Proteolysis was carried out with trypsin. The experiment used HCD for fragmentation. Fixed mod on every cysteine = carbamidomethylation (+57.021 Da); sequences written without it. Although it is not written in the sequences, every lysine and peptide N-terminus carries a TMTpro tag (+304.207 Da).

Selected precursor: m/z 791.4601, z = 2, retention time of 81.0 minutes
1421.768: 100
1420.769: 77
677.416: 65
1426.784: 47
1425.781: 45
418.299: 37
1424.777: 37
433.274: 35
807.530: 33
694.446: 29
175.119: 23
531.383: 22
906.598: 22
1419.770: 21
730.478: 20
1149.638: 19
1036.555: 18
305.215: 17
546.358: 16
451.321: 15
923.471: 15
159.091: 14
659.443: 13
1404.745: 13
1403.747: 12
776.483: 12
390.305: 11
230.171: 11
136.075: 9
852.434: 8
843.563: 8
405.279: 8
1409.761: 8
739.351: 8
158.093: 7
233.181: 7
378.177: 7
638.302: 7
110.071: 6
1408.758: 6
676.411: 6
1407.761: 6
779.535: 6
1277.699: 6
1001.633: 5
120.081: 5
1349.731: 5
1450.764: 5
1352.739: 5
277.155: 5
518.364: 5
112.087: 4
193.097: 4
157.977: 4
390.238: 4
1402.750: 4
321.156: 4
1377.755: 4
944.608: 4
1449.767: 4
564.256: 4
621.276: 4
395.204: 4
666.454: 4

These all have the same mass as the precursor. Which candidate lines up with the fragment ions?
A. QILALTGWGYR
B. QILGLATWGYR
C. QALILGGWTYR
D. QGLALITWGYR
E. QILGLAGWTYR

It is A, QILALTGWGYR.

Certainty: 99%
Marked peaks:
b1: 433.274
y1: 175.119
b4: 730.478
y10: 1149.638
y9: 1036.555
tag ion: 305.215
b2: 546.358
y8: 923.471
Imm-W: 159.091
b3: 659.443
Imm-Y: 136.075
y7: 852.434
b5: 843.563
a1: 405.279
y6: 739.351
y1-17: 158.093
y3-17: 378.177
y5: 638.302
b7: 1001.633
a2: 518.364
Imm-R-17: 112.087
y2-17: 321.156
b6: 944.608
y4-17: 564.256
y5-17: 621.276
y3: 395.204